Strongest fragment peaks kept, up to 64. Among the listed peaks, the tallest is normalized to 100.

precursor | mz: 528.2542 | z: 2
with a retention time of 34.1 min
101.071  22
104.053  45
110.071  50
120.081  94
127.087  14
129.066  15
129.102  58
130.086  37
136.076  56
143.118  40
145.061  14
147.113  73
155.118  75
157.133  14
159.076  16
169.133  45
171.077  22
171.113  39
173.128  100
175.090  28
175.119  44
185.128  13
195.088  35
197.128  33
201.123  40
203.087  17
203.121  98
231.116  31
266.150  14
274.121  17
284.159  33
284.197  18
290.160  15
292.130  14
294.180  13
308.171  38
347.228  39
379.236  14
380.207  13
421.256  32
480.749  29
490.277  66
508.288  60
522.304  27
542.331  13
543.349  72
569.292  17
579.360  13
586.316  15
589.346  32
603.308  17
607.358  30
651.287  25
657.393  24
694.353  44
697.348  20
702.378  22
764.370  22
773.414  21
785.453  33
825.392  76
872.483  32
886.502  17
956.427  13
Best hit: VMMGDFISR, near certain
Formula: C45H74N12O13S2 | Monoisotopic mass: 1054.4940 Da | Error: -0.1 ppm | Explained intensity: 22% | Bond coverage: 5 of 8 | Stretches of unproven order: G4-D5, F6-S8
Peaks accounted for: 175.12 y1 | 522.30 y4 | 694.35 y6 | 825.39 y7 | 956.43 y8 | 231.12 b2 | 203.12 a2 | 104.05 M immonium | 120.08 F immonium

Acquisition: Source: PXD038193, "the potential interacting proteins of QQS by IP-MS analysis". The analysed material came from Arabidopsis thaliana. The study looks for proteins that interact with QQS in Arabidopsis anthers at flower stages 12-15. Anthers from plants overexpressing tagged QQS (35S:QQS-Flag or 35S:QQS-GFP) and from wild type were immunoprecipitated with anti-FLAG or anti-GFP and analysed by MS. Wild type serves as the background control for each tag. The sample: material: anthers; time: flower stage 12-15; genotype: wild type; extract: anti-FLAG immunoprecipitation. Digestion of the proteins employed trypsin. The measurements used LTQ as the mass spectrometer and HCD for fragmentation.